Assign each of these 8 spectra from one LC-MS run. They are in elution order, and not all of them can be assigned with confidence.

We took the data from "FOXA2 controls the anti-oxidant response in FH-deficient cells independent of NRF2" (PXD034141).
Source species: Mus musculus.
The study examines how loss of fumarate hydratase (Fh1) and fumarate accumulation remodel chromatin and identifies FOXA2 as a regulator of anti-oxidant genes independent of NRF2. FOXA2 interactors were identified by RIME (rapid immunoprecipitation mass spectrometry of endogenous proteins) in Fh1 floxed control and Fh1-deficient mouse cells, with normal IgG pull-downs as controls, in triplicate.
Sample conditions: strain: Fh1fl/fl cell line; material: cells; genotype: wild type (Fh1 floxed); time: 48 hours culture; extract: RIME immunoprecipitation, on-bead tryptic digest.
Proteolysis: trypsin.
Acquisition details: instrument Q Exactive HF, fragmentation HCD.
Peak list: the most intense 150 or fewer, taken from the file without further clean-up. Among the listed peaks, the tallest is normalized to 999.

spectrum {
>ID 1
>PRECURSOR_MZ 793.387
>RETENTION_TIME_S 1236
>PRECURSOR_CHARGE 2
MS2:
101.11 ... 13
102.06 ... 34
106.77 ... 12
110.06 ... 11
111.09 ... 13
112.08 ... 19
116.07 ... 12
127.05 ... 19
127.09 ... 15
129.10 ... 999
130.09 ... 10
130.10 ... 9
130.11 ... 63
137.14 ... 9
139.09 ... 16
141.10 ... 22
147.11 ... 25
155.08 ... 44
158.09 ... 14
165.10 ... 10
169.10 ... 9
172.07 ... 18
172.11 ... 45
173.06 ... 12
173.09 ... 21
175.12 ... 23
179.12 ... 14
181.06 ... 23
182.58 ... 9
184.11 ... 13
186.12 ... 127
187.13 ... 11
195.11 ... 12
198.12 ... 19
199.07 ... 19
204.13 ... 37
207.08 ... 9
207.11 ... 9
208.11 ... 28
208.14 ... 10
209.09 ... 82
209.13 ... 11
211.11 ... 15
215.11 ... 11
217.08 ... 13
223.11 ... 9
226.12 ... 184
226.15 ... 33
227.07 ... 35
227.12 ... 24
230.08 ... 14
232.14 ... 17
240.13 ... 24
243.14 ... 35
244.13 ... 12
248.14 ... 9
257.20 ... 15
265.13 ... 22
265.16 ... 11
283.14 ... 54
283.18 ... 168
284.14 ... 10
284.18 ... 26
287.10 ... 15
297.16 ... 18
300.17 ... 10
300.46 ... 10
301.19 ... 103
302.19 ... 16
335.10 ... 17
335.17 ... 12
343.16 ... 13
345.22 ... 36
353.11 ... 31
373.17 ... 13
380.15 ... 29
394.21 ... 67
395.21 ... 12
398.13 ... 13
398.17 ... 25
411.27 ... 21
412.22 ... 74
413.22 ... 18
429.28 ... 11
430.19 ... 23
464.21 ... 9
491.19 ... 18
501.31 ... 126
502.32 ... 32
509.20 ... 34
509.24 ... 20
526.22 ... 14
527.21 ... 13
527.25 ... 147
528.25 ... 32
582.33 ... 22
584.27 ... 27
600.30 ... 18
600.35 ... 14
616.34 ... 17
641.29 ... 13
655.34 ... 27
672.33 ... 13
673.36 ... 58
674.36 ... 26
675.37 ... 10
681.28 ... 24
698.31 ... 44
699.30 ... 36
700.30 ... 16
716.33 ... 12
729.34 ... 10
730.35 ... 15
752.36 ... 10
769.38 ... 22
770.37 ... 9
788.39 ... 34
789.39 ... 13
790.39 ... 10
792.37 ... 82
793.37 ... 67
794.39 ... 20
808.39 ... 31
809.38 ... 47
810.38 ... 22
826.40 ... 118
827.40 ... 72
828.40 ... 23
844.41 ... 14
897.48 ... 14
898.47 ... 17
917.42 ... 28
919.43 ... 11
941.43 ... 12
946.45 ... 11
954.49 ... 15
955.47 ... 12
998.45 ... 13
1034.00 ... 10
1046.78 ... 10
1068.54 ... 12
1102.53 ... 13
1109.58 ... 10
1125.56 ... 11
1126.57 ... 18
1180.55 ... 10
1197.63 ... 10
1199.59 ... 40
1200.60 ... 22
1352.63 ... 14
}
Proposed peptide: KDADLPWERNEGR
Confidence: possible, 40%
Close rivals: another sequence or form (possible, 60%)
Annotation: b2-H2O+ at 226.12 | b7+ at 826.40 | b7+ iso1 at 827.40 | b7-NH3+ at 809.38 | immonium E at 102.06 | b7-H2O+ at 808.39 | b2-H2O+ iso1 at 227.12 | y1+ at 175.12 | b4+ at 430.19 | b7+ iso2 at 828.40 | b7-NH3+ iso1 at 810.38 | b3-H2O+ at 297.16 | y2+ at 232.14 | y1-NH3+ at 158.09 | a1+ at 101.11 | b2+ at 244.13 | y7+ at 946.45 | y2-NH3+ at 215.11 | y12++ at 729.34

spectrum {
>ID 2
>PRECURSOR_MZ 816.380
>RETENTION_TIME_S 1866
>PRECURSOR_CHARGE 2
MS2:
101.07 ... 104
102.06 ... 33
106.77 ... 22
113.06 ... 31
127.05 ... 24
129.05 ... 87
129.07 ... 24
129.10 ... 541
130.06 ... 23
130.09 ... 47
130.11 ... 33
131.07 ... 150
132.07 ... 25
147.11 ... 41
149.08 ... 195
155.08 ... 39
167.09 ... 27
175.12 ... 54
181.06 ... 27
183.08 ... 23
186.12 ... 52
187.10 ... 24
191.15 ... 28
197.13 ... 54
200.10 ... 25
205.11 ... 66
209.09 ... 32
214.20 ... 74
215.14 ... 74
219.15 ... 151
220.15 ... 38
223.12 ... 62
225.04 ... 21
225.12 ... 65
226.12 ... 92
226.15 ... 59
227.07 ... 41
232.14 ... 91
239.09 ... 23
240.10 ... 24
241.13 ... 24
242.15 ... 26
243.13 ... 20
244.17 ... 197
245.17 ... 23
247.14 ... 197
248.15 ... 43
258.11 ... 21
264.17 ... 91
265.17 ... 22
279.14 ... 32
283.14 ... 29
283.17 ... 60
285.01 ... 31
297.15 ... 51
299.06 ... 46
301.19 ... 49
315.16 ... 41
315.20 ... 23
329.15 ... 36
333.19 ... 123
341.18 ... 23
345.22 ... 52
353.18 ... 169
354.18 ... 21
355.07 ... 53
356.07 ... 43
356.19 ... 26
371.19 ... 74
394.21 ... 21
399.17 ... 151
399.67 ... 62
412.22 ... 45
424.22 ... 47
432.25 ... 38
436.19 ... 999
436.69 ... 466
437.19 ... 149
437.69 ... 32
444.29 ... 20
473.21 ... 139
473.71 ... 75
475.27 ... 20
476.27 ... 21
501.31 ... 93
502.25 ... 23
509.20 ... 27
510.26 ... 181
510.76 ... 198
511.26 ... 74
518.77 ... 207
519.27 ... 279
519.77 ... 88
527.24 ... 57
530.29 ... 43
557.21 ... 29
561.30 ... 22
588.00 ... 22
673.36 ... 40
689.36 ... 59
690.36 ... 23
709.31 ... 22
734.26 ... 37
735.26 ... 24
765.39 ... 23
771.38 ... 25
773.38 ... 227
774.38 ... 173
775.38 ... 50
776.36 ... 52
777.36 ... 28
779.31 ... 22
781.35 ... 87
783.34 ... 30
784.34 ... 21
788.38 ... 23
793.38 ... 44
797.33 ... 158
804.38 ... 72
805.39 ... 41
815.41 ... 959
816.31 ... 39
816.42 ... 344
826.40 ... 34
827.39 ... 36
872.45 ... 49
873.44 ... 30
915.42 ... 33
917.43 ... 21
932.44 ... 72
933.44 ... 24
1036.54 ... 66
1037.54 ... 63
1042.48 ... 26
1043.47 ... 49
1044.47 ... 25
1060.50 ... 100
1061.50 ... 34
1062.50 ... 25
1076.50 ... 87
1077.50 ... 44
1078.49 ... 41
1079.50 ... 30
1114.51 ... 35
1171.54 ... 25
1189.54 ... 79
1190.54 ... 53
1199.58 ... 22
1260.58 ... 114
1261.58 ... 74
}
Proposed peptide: ELQAEQQN[Deamidated]QEVTGR selected as M+1
Confidence: probable, 90%
Modified residues: deamidation on N8 | Monoisotopic mass: 1629.7594 Da
Annotation: b3-H2O+ at 353.18 | y3+ at 333.19 | y11+ at 1260.58 | immonium Q at 101.07 | y9+ at 1060.50 | y2+ at 232.14 | y10+ at 1189.54 | b3+ at 371.19 | a2+ at 215.14 | y11+ iso1 at 1261.58 | y7+ at 804.38 | y8+ at 932.44 | b2-H2O+ at 225.12 | y6+ at 689.36 | y1+ at 175.12 | y10+ iso1 at 1190.54 | y9-NH3+ at 1043.47 | b4-H2O+ at 424.22 | y7+ iso1 at 805.39 | y4+ at 432.25 | b7+ at 827.39 | y9+ iso1 at 1061.50 | a1+ at 102.06 | y8-NH3+ at 915.42 | y9-NH3+ iso1 at 1044.47 | y9+ iso2 at 1062.50 | y10-H2O+ at 1171.54 | y8+ iso1 at 933.44 | y6+ iso1 at 690.36 | y5+ at 561.30 | b3-H2O+ iso1 at 354.18 | b2+ at 243.13

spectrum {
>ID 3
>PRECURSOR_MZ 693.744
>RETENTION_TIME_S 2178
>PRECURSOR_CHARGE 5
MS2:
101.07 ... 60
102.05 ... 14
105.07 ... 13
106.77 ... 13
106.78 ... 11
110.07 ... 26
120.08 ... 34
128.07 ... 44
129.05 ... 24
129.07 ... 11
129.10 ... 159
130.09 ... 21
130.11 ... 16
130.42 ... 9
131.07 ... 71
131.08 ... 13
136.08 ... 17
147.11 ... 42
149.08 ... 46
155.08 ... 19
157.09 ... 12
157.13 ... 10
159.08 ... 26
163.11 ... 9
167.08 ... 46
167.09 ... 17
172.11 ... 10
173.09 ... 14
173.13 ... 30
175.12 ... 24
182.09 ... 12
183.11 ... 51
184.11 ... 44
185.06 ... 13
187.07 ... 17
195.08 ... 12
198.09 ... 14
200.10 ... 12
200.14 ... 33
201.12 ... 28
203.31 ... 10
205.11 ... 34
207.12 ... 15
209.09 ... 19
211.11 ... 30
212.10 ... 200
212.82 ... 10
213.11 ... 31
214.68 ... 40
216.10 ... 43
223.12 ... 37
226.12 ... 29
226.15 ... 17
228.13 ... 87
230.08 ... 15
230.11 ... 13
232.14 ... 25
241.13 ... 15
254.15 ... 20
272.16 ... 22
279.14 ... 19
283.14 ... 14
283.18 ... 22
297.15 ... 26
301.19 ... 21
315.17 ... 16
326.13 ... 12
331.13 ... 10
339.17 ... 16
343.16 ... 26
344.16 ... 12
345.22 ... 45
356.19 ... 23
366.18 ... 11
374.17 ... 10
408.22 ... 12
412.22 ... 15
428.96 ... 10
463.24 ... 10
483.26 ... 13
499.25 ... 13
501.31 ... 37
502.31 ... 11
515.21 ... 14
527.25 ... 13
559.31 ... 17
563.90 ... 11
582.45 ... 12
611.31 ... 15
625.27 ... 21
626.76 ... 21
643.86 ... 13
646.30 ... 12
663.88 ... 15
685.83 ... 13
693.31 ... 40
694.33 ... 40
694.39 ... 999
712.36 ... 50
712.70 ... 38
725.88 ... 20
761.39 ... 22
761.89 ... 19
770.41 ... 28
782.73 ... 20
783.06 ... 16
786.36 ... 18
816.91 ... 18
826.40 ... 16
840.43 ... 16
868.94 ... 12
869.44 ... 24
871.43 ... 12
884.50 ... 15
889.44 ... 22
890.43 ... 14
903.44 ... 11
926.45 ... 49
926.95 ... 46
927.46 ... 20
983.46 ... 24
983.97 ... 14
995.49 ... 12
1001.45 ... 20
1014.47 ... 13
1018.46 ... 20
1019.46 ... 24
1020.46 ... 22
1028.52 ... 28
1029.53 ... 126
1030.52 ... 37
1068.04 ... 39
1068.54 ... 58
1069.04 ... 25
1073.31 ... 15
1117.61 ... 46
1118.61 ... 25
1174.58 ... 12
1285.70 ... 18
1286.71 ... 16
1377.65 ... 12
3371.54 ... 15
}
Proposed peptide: LSAASSEASSQVPNPGASGTQHNPAPHISAHASVAK selected as M+1
Confidence: likely, 80%
Close rivals: LSAASSEASSQVPN[Deamidated]PGASGTQHNPAPHISAHASVAK (unlikely, 5%); another sequence or form (unlikely, 15%)
The 1 Da shift has two readings: isotope or deamidation.
Annotation (first sequence): y1-H2O+ at 129.10 | immonium Q at 101.07 | y22++ iso1 at 1068.54 | b2-H2O+ at 183.11 | y22+++ at 712.36 | y11+ at 1117.61 | y1+ at 147.11 | y22++ at 1068.04 | y22+++ iso1 at 712.70 | y2-H2O+ at 200.14 | a2+ at 173.13 | y8+ at 770.41 | b2+ at 201.12 | immonium H at 110.07 | y11+ iso1 at 1118.61 | y22++ iso2 at 1069.04 | b11+ at 1019.46 | b3+ at 272.16 | b11+ iso1 at 1020.46 | y1-NH3+ at 130.09 | b3-H2O+ at 254.15 | b11-H2O+ at 1001.45 | y24+++ at 782.73 | y13+ at 1285.70 | b9-H2O+ at 786.36 | y11++ at 559.31 | y13+ iso1 at 1286.71 | y24+++ iso1 at 783.06 | y1-H2O+ iso1 at 130.11 | b5-H2O+ at 412.22 | immonium E at 102.05 | b6-H2O+ at 499.25 | b7+ at 646.30

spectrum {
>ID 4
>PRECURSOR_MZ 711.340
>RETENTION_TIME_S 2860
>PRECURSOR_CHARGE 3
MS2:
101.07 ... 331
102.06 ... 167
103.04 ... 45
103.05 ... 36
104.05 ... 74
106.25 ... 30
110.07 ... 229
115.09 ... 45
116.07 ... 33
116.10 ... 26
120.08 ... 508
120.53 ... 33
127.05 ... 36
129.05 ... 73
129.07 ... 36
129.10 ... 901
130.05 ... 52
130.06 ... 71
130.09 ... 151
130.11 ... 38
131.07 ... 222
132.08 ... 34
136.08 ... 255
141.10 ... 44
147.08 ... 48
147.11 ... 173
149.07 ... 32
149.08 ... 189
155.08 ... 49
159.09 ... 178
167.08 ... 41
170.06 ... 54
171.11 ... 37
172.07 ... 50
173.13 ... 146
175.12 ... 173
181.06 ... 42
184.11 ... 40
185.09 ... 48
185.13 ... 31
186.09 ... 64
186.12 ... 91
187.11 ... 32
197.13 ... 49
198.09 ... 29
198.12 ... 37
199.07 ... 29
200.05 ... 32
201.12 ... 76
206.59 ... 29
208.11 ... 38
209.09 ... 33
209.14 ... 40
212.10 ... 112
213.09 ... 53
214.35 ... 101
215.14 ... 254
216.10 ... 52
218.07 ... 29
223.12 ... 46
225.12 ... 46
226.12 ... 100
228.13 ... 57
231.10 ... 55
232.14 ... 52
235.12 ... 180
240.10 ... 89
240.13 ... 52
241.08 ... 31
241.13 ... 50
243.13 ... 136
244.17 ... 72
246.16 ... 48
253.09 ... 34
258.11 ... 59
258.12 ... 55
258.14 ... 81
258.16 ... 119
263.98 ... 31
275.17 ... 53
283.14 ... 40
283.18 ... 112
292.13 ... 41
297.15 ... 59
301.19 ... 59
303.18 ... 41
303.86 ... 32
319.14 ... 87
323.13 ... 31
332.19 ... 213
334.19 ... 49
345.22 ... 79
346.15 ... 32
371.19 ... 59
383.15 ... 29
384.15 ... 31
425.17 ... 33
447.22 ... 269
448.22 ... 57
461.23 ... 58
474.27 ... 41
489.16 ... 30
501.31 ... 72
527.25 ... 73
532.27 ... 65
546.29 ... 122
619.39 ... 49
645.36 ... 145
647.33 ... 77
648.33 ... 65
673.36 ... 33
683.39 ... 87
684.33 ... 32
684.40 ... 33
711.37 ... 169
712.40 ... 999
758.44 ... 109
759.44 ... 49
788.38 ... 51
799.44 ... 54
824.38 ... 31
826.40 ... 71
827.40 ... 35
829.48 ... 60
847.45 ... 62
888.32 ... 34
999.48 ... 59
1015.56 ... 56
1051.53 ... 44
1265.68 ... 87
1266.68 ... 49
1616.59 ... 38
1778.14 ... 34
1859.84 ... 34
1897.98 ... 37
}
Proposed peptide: IEQWEQEHSTAFVVN[Deamidated]GQK selected as M+1
Confidence: probable, 85%
Close rivals: another sequence or form (unlikely, 15%)
Modified residues: deamidation on N15 | Monoisotopic mass: 2130.0018 Da
Annotation: y1-H2O+ at 129.10 | immonium F at 120.08 | immonium Q at 101.07 | y4+ at 447.22 | a2+ at 215.14 | immonium H at 110.07 | y3+ at 332.19 | immonium W at 159.09 | y1+ at 147.11 | immonium E at 102.06 | y1-NH3+ at 130.09 | y6+ at 645.36 | b2+ at 243.13 | y5+ at 546.29 | y2-NH3+ at 258.14 | b3+ at 371.19 | internal FVVN[Deamidated] at 461.23 | y4+ iso1 at 448.22 | y2+ at 275.17 | b2-H2O+ at 225.12 | y10+ at 1051.53

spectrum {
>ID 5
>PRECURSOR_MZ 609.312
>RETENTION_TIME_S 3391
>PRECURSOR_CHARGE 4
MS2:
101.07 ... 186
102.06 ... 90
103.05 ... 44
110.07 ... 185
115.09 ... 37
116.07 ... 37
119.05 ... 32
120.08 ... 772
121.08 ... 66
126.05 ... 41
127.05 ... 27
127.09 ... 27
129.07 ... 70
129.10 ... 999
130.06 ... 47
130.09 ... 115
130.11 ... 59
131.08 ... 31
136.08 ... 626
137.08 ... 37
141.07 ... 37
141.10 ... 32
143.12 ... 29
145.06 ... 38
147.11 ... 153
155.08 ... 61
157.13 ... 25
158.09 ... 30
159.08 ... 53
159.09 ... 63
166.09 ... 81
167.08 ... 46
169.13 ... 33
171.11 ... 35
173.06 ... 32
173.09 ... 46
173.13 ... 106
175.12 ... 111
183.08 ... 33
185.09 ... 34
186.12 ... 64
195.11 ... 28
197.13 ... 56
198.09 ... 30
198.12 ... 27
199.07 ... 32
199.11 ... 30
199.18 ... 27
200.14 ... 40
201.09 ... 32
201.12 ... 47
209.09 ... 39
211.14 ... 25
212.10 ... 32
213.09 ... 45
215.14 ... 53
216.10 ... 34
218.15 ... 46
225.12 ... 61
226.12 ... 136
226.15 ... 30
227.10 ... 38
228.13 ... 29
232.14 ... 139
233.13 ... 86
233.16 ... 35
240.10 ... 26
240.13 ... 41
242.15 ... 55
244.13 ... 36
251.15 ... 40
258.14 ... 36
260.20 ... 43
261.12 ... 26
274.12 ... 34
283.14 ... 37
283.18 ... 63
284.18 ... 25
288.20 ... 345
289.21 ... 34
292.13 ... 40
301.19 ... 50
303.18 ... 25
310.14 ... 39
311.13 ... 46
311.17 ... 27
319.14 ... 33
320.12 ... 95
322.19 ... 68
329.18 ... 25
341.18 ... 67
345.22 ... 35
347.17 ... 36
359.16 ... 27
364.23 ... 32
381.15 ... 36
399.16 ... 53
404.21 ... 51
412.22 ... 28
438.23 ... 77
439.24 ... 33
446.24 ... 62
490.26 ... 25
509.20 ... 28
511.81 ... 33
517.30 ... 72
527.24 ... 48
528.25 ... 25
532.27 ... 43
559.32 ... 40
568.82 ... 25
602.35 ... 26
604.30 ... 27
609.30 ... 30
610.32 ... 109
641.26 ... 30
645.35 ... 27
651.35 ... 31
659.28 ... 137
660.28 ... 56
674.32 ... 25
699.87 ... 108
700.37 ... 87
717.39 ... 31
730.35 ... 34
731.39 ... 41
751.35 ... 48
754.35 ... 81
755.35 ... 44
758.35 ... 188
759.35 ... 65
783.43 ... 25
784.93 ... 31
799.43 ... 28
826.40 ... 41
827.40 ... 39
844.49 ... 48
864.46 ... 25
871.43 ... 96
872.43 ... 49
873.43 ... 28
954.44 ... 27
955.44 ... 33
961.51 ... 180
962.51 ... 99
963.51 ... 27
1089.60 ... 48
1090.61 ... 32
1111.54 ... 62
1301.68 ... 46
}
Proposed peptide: HSSSPYVLYPPDKPFLNSDLR selected as M+2
Confidence: confident, 99%
Modified residues: none | Monoisotopic mass: 2431.2172 Da
Annotation: immonium F at 120.08 | immonium Y at 136.08 | y2+ at 288.20 | b7+ at 758.35 | immonium H at 110.07 | y8+ at 961.51 | b6+ at 659.28 | y1+ at 175.12 | y12++ at 699.87 | y8+ iso1 at 962.51 | b8+ at 871.43 | y12++ iso1 at 700.37 | internal PPDK at 438.23 | internal PDK at 341.18 | immonium F iso1 at 121.08 | b7+ iso1 at 759.35 | b6+ iso1 at 660.28 | b4+ at 399.16 | b8+ iso1 at 872.43 | y9+ at 1089.60 | y11+ at 1301.68 | internal PPD at 310.14 | immonium Y iso1 at 137.08 | b4-H2O+ at 381.15 | a7+ at 730.35 | y2+ iso1 at 289.21 | internal PPDK iso1 at 439.24 | y9+ iso1 at 1090.61 | y11++ at 651.35 | y6+ at 717.39 | b6-H2O+ at 641.26 | y1-NH3+ at 158.09 | b8+ iso2 at 873.43 | y5+ at 604.30 | internal SSSP at 359.16 | internal PFLNSD at 674.32 | y7+ at 864.46 | y4+ at 490.26

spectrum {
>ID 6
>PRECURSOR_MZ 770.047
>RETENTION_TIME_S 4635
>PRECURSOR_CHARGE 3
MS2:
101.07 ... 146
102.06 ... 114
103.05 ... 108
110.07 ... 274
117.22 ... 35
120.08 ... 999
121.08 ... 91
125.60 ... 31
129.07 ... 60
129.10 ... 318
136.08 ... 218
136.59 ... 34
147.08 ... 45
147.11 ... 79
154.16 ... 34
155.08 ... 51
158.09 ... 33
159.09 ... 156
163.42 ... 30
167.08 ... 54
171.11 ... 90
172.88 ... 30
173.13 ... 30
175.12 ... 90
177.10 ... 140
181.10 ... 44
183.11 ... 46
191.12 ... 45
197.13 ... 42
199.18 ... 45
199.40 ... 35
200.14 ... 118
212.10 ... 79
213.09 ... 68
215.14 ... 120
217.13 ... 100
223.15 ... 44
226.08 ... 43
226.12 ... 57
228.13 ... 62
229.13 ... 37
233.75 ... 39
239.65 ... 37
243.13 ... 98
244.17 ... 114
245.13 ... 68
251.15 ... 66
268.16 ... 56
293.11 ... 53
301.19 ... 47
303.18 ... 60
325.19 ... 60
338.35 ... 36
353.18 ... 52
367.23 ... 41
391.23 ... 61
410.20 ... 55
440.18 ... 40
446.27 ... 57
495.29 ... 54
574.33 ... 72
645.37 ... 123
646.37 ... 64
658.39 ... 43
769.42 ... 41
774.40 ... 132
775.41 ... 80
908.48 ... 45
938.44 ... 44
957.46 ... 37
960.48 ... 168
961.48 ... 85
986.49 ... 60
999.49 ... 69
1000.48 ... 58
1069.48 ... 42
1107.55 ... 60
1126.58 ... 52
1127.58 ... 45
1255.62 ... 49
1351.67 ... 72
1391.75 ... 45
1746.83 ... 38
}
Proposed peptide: ELQGLATNEPFFWEAQATVR selected as M+1
Confidence: possible, 50%
Close rivals: ELQGLATN[Deamidated]EPFFWEAQATVR (possible, 40%)
The 1 Da shift has two readings: isotope or deamidation.
Annotation (first sequence): immonium F at 120.08 | y8+ at 960.48 | immonium W at 159.09 | immonium Q at 101.07 | y7+ at 774.40 | y6+ at 645.37 | a2+ at 215.14 | a1+ at 102.06 | b2+ at 243.13 | immonium F iso1 at 121.08 | y1+ at 175.12 | y8+ iso1 at 961.48 | y7+ iso1 at 775.41 | y5+ at 574.33 | y11+ at 1351.67 | y6+ iso1 at 646.37 | y9+ at 1107.55 | y4+ at 446.27 | b4-H2O+ at 410.20 | b3-H2O+ at 353.18 | y1-NH3+ at 158.09

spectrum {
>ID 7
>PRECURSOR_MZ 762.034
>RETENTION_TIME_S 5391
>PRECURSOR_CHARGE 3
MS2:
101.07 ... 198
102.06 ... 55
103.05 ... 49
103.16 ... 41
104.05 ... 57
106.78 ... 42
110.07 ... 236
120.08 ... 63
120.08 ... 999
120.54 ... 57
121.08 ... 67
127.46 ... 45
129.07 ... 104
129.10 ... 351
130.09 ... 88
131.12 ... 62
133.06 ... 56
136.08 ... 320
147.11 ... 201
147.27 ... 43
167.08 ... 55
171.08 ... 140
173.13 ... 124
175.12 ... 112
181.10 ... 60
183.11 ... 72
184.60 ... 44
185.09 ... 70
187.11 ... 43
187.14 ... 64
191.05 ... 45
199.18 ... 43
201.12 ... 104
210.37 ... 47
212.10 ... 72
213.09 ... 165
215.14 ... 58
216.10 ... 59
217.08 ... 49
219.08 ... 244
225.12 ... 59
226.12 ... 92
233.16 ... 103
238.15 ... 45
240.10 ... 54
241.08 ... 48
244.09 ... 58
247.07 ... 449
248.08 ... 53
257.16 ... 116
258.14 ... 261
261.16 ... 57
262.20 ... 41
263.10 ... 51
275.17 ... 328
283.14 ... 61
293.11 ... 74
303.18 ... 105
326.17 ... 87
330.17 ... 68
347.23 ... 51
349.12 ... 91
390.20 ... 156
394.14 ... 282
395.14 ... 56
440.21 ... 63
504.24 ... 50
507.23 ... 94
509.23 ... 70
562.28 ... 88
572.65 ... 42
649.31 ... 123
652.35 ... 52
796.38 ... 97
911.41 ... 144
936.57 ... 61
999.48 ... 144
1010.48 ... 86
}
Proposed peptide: DMFLQPDLNSLVDFSTAN[Deamidated]QK
Confidence: confident, 99%
Modified residues: deamidation on N18 | Monoisotopic mass: 2283.0729 Da
Annotation: immonium F at 120.08 | b2+ at 247.07 | y1-H2O+ at 129.10 | y2+ at 275.17 | b3+ at 394.14 | y2-NH3+ at 258.14 | a2+ at 219.08 | y1+ at 147.11 | immonium Q at 101.07 | internal PD at 213.09 | y3+ at 390.20 | y8+ at 911.41 | internal SL-CO at 173.13 | y6+ at 649.31 | y2-H2O+ at 257.16 | internal SL at 201.12 | internal FL-CO at 233.16 | y7+ at 796.38 | b4+ at 507.23 | internal QP at 226.12 | y5+ at 562.28 | y1-NH3+ at 130.09 | internal PDL at 326.17 | y9+ at 1010.48 | internal SL-H2O at 183.11 | internal PD-CO at 185.09 | immonium F iso1 at 121.08 | internal PDLN at 440.21 | internal N[Deamidated]Q-CO at 216.10 | internal N[Deamidated]Q at 244.09 | internal FL at 261.16 | immonium M at 104.05 | b3+ iso1 at 395.14 | b2+ iso1 at 248.08 | internal DF at 263.10

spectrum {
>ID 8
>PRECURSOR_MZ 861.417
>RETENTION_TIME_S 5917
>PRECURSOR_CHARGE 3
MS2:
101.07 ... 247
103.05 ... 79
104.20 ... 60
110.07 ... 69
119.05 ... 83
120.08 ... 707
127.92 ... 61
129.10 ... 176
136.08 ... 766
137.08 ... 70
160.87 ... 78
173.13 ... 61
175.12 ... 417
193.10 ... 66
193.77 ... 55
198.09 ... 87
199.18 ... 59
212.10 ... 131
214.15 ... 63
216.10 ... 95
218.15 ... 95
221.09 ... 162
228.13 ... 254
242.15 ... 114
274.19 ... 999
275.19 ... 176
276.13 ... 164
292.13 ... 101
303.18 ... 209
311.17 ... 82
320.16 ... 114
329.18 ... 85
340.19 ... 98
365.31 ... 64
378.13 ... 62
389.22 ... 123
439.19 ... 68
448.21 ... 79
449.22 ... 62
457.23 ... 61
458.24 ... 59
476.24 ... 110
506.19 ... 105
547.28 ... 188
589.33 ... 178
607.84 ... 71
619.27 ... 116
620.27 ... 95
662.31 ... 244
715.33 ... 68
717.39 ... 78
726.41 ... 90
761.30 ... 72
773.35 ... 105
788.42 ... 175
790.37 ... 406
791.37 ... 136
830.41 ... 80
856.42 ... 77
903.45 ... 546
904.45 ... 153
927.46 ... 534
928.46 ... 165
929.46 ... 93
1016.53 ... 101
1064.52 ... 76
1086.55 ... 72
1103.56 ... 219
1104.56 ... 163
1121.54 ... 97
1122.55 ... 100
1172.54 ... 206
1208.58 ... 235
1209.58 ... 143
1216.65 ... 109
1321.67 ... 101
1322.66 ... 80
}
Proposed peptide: N[Deamidated]DFQLIGIQ[Deamidated]DGYLSLLQDSGEVR
Confidence: possible, 50%
Close rivals: N[Deamidated]DFQLIGIQDGYLSLLQDSGEVR selected as M+1 (possible, 40%)
Annotation (first sequence): y2+ at 274.19 | immonium Y at 136.08 | immonium F at 120.08 | y8+ at 903.45 | y1+ at 175.12 | y7+ at 790.37 | immonium Q at 101.07 | y6+ at 662.31 | y10+ at 1103.56 | y5+ at 547.28 | y2+ iso1 at 275.19 | internal FQ at 276.13 | y10+ iso1 at 1104.56 | internal GY at 221.09 | y8+ iso1 at 904.45 | y7+ iso1 at 791.37 | internal FQL at 389.22 | b5+ at 619.27 | internal QL at 242.15 | y11+ at 1216.65 | y7-NH3+ at 773.35 | b4+ at 506.19 | y9+ at 1016.53 | b5+ iso1 at 620.27 | y10-NH3+ at 1086.55 | immonium Y iso1 at 137.08 | b6-NH3+ at 715.33 | internal GY-CO at 193.10 | internal QL-CO at 214.15 | b3+ at 378.13